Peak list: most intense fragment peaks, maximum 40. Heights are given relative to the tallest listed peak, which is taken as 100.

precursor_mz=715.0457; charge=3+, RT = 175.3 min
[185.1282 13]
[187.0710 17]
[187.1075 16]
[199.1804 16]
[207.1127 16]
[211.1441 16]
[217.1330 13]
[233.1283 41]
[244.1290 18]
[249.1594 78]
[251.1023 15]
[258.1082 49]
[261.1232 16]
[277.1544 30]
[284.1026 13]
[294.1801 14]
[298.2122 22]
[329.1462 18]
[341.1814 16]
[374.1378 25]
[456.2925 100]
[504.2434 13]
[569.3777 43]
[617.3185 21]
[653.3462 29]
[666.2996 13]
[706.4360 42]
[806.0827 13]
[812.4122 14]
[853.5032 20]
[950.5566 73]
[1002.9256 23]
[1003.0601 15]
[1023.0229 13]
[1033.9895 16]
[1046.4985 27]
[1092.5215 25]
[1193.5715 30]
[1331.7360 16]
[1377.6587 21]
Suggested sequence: VSVGFGHQYAFPFHIPIAR - 0.90
Modifications: none
Molecular formula: C104H147N27O23
Theoretical neutral mass: 2142.1163 Da
Precursor error: -0.5 ppm
Intensity explained: 39%
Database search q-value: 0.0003
Taxon: Chlorobaculum tepidum
Measured neutral mass: 2142.115 Da
Stretches of unproven order: V1-S2, V3-Q8, Y9-A10, P16-R19
Peaks accounted for:
b2 187.1075
int. SVG 244.1290
y4 456.2925
y5 569.3777
y6 706.4360
b8 812.4122
y7 853.5032
y8 950.5566
b10 1046.4985
b11 1193.5715
y11 1331.7360

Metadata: The sample was sourced from Chlorobaculum tepidum TLS. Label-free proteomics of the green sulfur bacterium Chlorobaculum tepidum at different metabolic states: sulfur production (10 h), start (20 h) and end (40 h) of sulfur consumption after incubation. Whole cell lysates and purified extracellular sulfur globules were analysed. Experimental condition: material: whole cell lysate; time: 40 hours post incubation. Protein digestion was performed with trypsin. How were the ions fragmented? By HCD.